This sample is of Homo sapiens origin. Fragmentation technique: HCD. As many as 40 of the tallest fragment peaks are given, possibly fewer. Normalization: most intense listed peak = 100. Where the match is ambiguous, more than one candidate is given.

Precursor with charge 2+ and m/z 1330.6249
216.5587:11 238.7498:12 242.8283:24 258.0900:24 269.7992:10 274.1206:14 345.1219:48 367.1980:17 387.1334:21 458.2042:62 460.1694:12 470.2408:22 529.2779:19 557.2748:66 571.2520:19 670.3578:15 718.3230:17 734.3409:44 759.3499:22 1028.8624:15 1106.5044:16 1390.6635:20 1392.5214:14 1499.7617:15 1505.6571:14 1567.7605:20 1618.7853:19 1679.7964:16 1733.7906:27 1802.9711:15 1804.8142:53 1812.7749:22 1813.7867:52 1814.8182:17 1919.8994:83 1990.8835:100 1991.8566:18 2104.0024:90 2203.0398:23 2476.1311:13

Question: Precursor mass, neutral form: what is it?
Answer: It is 2659.235 Da, since (m/z − 1.00728) × 2 gives that value.

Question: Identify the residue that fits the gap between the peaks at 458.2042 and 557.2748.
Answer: A gap of 99.0706 fits valine (V), residue mass 99.0684.

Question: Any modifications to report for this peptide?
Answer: Yes, it has carbamidomethylation on C3.

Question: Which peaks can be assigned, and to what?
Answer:
258.0900 → internal PC(cam)
274.1206 → internal C(cam)I
345.1219 → b3
458.2042 → b4
470.2408 → internal PC(cam)IV
529.2779 → a5
557.2748 → b5
670.3578 → b6
759.3499 → y6
1106.5044 → y9
1390.6635 → y12
1505.6571 → y13
1618.7853 → y14
1733.7906 → y15
1804.8142 → y16
1990.8835 → y18
2104.0024 → y19
2203.0398 → y20
2476.1311 → y22

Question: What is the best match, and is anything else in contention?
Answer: SPC(cam)IVLADADLDNAVEFAHHGVFY (high, 99%)

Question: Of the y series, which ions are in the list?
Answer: y6, y9, y12, y13, y14, y15, y16, y18, y19, y20 and y22.

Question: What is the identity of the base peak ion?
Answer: mz=1990.8835; ion=y18; description=the last 18 residues (ADADLDNAVEFAHHGVFY), charge 1+

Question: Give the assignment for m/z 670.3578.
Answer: The peak at m/z 670.3578 belongs to b6, i.e. the first 6 residues (SPCIVL), charge 1+.

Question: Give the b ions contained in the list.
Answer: b3, b4, b5 and b6.